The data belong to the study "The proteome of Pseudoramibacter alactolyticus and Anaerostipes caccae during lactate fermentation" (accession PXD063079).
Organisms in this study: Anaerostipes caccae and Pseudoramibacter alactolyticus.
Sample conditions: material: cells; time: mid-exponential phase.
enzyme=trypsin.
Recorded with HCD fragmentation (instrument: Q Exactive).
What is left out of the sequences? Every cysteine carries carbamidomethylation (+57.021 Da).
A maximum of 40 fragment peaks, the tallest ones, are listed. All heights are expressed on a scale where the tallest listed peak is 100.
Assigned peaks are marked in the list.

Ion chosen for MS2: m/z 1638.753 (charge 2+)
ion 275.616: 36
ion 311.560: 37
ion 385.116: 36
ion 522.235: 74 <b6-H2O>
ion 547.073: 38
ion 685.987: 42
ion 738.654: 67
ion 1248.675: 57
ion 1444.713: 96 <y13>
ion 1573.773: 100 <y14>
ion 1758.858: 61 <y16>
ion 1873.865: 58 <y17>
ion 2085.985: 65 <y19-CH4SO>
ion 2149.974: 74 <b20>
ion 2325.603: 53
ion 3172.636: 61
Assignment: EGQGPAWSNSLFEDNAEFGLGM[+15.9949]FTGQTTLR
Confidence: 60%